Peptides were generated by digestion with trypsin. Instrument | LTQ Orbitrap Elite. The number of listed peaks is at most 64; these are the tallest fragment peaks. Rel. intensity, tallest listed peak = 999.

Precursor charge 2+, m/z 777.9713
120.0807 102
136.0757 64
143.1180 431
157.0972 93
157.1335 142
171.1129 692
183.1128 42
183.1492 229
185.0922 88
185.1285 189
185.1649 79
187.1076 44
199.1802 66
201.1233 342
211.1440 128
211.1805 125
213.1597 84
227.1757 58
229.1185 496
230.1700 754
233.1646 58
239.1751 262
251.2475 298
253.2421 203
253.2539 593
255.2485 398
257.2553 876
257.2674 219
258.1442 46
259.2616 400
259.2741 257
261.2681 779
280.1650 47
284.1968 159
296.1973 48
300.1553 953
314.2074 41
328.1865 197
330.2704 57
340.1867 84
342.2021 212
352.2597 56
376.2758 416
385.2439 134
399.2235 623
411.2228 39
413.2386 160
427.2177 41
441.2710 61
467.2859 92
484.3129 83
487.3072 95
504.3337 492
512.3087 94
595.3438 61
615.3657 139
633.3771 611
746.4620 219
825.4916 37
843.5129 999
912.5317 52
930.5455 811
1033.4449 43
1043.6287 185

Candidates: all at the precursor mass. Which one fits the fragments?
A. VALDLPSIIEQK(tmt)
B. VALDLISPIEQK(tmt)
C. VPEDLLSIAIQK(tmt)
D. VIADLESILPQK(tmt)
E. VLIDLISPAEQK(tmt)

B.

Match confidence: 0.99
What each peak is: a_2 (143.12) | b_2 (171.11) | cleaved tag (230.17) | b_3 (284.20) | int. LIS-H2O (296.20) | int. ALD (300.16) | int. LIS (314.21) | int. PIE (340.19) | int. LDL (342.20) | y_1 (376.28) | b_4 (399.22) | int. ALDL (413.24) | int. SPIE (427.22) | a_5 (484.31) | y_2-NH3 (487.31) | y_2 (504.33) | b_5 (512.31) | y_3-H2O (615.37) | y_3 (633.38) | y_4 (746.46) | y_5 (843.51) | y_6-H2O (912.53) | y_6 (930.55) | y_7 (1043.63)